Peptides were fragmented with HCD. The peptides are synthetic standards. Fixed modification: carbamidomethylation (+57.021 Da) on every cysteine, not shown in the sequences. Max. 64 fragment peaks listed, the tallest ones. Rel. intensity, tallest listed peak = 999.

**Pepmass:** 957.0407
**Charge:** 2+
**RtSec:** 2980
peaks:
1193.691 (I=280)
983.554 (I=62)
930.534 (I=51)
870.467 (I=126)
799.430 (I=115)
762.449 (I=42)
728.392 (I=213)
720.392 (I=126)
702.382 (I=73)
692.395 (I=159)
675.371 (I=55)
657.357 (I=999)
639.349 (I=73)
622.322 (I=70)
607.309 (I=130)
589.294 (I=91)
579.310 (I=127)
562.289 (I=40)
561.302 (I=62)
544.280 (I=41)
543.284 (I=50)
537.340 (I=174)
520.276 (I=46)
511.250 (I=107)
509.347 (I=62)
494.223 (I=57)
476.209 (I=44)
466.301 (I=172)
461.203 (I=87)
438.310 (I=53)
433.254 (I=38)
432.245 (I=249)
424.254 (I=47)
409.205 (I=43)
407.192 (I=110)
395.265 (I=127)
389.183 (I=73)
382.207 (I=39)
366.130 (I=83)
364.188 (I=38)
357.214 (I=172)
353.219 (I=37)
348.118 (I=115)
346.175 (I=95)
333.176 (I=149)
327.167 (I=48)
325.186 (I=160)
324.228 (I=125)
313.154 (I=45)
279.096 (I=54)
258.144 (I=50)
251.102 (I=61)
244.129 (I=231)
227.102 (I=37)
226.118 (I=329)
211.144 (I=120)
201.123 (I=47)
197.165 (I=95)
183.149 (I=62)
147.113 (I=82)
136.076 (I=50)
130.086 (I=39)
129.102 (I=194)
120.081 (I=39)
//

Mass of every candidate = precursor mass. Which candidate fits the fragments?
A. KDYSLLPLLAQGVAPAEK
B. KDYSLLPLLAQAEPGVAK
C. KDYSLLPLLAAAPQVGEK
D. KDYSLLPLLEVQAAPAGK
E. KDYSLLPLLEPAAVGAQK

Pick C, KDYSLLPLLAAAPQVGEK.

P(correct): 99%
Assigned peaks:
y1	147.113
y3	333.176
y4	432.245
y6	657.357
y7	728.392
y8	799.430
y9	870.467
y10	983.554
y12	1193.691
b2	244.129
b3	407.192
b4	494.223
b5	607.309
b6	720.392
b8	930.534
y1-H2O	129.102
y1-NH3	130.086
y2-H2O	258.144
y6-H2O	639.349
b2-H2O	226.118
b2-NH3	227.102
b3-H2O	389.183
b4-H2O	476.209
b5-H2O	589.294
b6-H2O	702.382
a5	579.310
a6	692.395
LP-CO internal	183.149
SL internal	201.123
LP internal	211.144
YS internal	251.102
DY internal	279.096
LLP internal	324.228
PQV internal	325.186
YSL-H2O internal	346.175
DYS-H2O internal	348.118
YSL internal	364.188
DYS internal	366.130
PQVG internal	382.207
PLLA internal	395.265
PLLAA internal	466.301
PQVGE internal	511.250
PLLAAA internal	537.340
Y immonium	136.076